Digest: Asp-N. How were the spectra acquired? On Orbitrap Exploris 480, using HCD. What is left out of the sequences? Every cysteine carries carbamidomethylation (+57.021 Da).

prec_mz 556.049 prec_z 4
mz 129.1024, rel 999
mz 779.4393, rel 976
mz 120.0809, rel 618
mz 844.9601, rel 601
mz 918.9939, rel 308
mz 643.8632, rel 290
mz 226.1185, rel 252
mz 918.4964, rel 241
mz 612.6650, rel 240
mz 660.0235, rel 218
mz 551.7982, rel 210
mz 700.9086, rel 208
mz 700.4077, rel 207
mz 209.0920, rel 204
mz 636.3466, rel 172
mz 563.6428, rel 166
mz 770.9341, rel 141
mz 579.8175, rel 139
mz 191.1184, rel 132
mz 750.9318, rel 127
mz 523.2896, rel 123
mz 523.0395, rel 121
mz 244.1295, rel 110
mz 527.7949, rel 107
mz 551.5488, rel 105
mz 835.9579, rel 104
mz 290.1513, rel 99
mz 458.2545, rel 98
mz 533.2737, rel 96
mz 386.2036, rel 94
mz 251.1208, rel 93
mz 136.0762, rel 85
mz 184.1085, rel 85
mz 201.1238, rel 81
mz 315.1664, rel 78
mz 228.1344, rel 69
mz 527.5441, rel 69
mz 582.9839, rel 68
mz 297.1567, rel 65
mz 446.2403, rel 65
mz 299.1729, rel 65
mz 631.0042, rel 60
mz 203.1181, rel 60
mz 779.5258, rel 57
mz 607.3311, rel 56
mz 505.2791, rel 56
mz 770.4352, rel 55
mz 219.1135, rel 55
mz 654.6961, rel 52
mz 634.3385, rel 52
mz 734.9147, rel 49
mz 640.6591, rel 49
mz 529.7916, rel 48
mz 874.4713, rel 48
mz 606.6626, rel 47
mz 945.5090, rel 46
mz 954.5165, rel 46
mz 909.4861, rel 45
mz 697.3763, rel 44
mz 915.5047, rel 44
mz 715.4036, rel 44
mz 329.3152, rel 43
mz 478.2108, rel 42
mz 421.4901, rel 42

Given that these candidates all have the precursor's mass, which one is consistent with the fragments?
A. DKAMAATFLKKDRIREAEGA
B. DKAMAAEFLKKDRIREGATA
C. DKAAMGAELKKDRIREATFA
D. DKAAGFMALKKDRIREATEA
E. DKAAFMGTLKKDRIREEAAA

Result: E, DKAAFMGTLKKDRIREEAAA. Matched fragment ions of the b and y series: 4 for A, 4 for B, 7 for C, 10 for D and 17 for E.

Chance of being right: 99%
Assignments: 915.5047: y8; 458.2545: y8²⁺; 579.8175: y10²⁺ +KD; 643.8632: y11²⁺ +K; 700.4077: y12²⁺ +L; 750.9318: y13²⁺ +T; 779.4393: y14²⁺ +G; 844.9601: y15²⁺ +M; 563.6428: y15³⁺; 918.4964: y16²⁺ +F; 612.6650: y16³⁺; 636.3466: y17³⁺ +A; 660.0235: y18³⁺ +A; 244.1295: b2 +DK; 315.1664: b3 +A; 386.2036: b4 +A; 533.2737: b5 +F; 770.4352: y14-H2O²⁺; 770.9341: y14-NH3²⁺; 835.9579: y15-H2O²⁺; 909.4861: y16-H2O²⁺; 945.5090: y17-NH3²⁺; 226.1185: b2-H2O; 297.1567: b3-H2O; 505.2791: a5; 551.5488: precursor-H2O⁴⁺; 551.7982: precursor-NH3⁴⁺; 191.1184: internal AF-CO; 219.1135: internal AF; 290.1513: internal AAF; 120.0809: imm(F); 700.9086: y12²⁺+i; 918.9939: y16²⁺+i